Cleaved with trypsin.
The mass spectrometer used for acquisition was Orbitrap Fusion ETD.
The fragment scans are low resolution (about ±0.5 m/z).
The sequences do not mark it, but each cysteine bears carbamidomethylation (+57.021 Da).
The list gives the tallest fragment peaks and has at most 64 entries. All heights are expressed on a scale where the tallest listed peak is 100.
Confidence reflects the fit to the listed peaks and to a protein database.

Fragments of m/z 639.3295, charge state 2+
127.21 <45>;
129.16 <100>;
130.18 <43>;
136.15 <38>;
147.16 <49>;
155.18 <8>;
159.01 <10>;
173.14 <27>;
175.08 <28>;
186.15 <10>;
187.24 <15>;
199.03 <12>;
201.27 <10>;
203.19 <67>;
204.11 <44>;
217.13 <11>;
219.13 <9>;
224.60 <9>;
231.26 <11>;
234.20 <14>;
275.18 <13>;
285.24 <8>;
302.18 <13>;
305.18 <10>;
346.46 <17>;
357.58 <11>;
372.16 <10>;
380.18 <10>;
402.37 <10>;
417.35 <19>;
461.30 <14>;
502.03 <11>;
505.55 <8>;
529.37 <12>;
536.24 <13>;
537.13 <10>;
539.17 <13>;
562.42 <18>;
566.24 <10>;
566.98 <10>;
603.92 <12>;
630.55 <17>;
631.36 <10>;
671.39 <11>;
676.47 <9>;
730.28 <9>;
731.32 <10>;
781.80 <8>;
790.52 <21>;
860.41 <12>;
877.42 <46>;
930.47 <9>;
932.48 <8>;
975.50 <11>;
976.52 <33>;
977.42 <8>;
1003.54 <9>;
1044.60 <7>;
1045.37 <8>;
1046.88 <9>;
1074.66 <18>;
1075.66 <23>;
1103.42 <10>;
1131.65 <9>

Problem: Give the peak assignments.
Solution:
* 147.16 = y1 +K
* 234.20 = y2 +S
* 305.18 = y3 +A
* 790.52 = y7
* 877.42 = y8 +S
* 976.52 = y9 +V
* 1075.66 = y10 +V
* 603.92 = y11(2+) +M
* 203.19 = b2 +AM
* 302.18 = b3 +V
* 1044.60 = b10
* 1131.65 = b11 +S
* 129.16 = y1-H2O
* 217.13 = y2-NH3
* 860.41 = y8-NH3
* 175.08 = a2
* 630.55 = parent-H2O(2+)
* 977.42 = y9 13C

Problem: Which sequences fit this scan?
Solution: AMVVSAREEASK
Probability: 99%
Alternatives: none close